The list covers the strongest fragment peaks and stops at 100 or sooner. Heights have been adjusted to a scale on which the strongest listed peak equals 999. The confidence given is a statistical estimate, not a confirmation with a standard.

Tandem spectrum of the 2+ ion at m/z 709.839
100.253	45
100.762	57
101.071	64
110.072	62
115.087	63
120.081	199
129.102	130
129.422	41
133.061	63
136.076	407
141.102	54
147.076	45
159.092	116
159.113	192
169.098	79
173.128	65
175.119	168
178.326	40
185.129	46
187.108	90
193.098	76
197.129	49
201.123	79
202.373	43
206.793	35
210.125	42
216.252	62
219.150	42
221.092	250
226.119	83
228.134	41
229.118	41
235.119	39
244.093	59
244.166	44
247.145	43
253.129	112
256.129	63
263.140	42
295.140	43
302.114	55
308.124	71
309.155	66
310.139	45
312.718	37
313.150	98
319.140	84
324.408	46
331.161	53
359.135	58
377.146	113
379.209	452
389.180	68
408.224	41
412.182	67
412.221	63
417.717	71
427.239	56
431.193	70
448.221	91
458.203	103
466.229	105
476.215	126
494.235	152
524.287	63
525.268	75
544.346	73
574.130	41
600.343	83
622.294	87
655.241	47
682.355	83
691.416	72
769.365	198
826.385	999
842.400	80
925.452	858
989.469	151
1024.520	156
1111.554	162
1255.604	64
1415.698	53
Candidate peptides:
1. YGSSVVGFQN[Deamidated]GFR	0.99
Modified residues: deamidation on N10
Elemental formula: C64H91N17O20
Monoisotopic mass: 1417.6626 Da
Explained intensity: 48%
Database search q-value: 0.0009
Protein's organism: Mycobacterium tuberculosis
Precursor neutral mass: 1417.663 Da
Peak annotations:
- 101.07: Imm-Q
- 120.08: Imm-F
- 136.08: Imm-Y
- 159.11: int. SV-CO
- 169.10: int. SV-H2O
- 175.12: y1
- 187.11: int. SV
- 193.10: a2
- 221.09: b2
- 244.09: int. QN[Deamidated]
- 308.12: b3
- 331.16: int. GSSV
- 377.15: b4-H2O
- 379.21: y3
- 476.22: b5-H2O
- 494.24: y4
- 622.29: y5
- 769.37: y6
- 826.39: y7
- 1024.52: y9
- 1111.55: y10
- 1255.60: y12

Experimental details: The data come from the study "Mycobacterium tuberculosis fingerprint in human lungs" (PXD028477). Species listed for the study: Homo sapiens and Mycobacterium tuberculosis H37Rv. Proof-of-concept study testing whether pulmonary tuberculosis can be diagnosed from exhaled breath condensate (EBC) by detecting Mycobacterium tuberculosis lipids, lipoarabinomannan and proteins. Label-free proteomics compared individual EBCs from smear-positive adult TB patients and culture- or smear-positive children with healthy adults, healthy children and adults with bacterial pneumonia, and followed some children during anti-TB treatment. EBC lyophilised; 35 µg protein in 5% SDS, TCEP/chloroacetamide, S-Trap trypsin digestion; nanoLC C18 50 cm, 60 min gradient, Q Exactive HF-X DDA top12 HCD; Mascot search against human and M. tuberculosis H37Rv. Recorded for this sample: material: exhaled breath condensate; extract: total protein, trypsin digest. Proteins were subjected to digestion with trypsin. Instrument used: Q Exactive HF-X.